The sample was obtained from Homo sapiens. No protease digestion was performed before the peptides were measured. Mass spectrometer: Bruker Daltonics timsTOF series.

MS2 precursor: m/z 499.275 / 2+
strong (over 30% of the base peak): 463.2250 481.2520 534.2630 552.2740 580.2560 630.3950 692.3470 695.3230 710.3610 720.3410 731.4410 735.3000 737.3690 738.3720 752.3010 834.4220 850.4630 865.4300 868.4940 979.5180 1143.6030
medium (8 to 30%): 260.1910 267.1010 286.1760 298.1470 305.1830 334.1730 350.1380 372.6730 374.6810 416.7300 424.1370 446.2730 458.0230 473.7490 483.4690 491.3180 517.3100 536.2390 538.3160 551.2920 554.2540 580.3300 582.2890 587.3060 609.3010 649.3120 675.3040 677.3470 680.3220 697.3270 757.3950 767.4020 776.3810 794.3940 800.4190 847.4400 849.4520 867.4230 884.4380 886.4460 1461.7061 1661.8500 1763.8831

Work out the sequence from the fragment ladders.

The precursor's neutral mass is 996.535 Da, given m/z 499.275 and charge 2+.

y fragments, read from the C-terminus, starting with one water and one proton (19.018):
y2 260.1910: +241.1732 = possibly K + L/I (order not shown)
y3 446.2730: +186.0820 = W
y4 517.3100: +71.0370 = A
y5 630.3950: +113.0850 = L/I
y6 731.4410: +101.0460 = T
y7 868.4940: +137.0530 = H
Remaining mass between the last y ion and MH+: 129.05 = E

b series, read from the N-terminus, starting from a proton (1.007):
b2 267.1010: +266.0937 = possibly E + H (order not shown)
b(n) 552.2740: +285.1730 = a gap, left open
(MH+ - H2O) less the final b ion: 427.26 = a gap, left open

These singly charged ions give only part of the sequence: EHTLAW(241.1732 Da). Any L could be I.

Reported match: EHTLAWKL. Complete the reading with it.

KL accounts for the 241.1732 gap (calc. 241.179).
The peptide's calculated mass is 996.539 Da.

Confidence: 0.99
Peak identities:
y2: 260.19
y3: 446.27
y4: 517.31
y5: 630.40
y6: 731.44
y7: 868.49
b2: 267.10
b5: 552.27
b3-H2O: 350.14
b4-H2O: 463.23
b5-H2O: 534.26
b6-H2O: 720.34
int TLA: 286.18